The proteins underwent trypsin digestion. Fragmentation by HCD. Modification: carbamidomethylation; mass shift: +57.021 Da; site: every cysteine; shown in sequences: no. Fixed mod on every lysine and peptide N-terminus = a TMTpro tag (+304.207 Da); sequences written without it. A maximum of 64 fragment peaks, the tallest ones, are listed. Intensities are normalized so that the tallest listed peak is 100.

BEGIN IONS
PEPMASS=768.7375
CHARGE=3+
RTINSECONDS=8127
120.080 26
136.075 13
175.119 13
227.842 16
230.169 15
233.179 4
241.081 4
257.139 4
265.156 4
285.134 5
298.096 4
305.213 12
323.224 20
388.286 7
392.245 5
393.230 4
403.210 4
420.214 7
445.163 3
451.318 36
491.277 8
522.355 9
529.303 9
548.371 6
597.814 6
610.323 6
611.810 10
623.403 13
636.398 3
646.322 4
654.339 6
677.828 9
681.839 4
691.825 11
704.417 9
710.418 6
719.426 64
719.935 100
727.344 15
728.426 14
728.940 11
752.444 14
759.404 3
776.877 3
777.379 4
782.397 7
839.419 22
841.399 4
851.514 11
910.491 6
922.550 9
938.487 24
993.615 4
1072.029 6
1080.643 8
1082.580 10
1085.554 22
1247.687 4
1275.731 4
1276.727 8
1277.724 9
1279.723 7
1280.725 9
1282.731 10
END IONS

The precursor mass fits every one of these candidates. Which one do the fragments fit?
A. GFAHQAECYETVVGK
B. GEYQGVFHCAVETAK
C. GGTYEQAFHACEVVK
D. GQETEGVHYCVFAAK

(B)
Ion types: b and y; matched: 1 for A, 19 for B, 1 for C and 2 for D.

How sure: secure
Peak identities: {"120.080": "immonium F", "136.075": "immonium Y", "305.213": "intact tag", "445.163": "internal FHC", "451.318": "y1", "491.277": "b2", "522.355": "y2", "610.323": "y8^2", "611.810": "b8^2", "623.403": "y3", "654.339": "b3", "691.825": "b9^2", "727.344": "b10^2", "752.444": "y4", "776.877": "b11^2", "777.379": "b11^2 13C", "782.397": "b4", "839.419": "b5", "841.399": "b12^2", "851.514": "y5", "910.491": "a6", "922.550": "y6", "938.487": "b6", "1082.580": "y7", "1085.554": "b7"}